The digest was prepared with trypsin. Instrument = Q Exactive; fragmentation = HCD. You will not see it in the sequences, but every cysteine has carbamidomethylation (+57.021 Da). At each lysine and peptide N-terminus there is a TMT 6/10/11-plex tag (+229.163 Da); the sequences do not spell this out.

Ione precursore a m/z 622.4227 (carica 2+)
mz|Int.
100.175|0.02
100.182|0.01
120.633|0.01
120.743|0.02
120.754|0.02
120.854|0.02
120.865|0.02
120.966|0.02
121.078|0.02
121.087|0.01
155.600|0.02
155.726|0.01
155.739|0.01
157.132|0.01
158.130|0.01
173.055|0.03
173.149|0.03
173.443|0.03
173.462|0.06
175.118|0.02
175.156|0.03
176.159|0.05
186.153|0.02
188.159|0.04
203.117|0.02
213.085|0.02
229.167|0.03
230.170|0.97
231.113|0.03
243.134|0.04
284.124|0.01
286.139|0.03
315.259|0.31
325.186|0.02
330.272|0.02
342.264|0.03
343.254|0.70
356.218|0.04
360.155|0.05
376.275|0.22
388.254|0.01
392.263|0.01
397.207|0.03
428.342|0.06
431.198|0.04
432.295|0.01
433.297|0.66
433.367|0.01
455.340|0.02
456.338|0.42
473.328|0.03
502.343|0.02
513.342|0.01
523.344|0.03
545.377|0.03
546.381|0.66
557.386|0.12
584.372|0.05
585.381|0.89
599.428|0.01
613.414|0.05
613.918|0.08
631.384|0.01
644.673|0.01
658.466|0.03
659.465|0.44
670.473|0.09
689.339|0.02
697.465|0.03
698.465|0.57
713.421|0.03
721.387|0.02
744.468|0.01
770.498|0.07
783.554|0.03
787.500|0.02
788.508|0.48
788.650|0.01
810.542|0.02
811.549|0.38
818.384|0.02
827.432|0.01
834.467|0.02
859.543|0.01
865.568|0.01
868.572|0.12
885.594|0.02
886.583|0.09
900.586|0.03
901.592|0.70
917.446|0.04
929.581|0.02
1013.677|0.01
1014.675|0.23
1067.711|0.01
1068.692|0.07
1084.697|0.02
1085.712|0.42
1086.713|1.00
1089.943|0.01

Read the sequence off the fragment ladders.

At charge 2+, a precursor m/z of 622.4227 gives a neutral mass of 1242.831 Da.

The y ladder begins at 19.018 (water plus a proton) and is read from the C-terminus:
y1 376.275: +357.257 = K(+229.16)
y2 433.297: +57.022 = G
y3 546.381: +113.084 = L/I
y4 659.465: +113.084 = L/I
y5 788.508: +129.043 = E
y6 901.592: +113.084 = L/I
What is left from the last y ion to MH+: 342.25 = L/I with the terminal +229.16

b series, read from the N-terminus, beginning at a proton (1.007):
b1 343.254: +342.247 = L/I with the terminal +229.16
b2 456.338: +113.084 = L/I
b3 585.381: +129.043 = E
b4 698.465: +113.084 = L/I
b5 811.549: +113.084 = L/I
b6 868.572: +57.023 = G
Difference between MH+ less water and the last b ion: 357.26 = K(+229.16)

Result: LLEILGK, 1242.832 Da (calculated). The mass differences alone cannot distinguish L from I.

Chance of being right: 90%
Close rivals: LLELLGK - 10%
Explained peaks under the best match:
230.170  intact tag
243.134  internal LE
315.259  a1
343.254  b1
356.218  internal LEI
376.275  y1
428.342  a2
433.297  y2
456.338  b2
546.381  y3
557.386  a3
585.381  b3
613.414  p-H2O^2+
613.918  p-H2O^2+ isotope
659.465  y4
670.473  a4
698.465  b4
770.498  y5-H2O
783.554  a5
788.508  y5
811.549  b5
868.572  b6
901.592  y6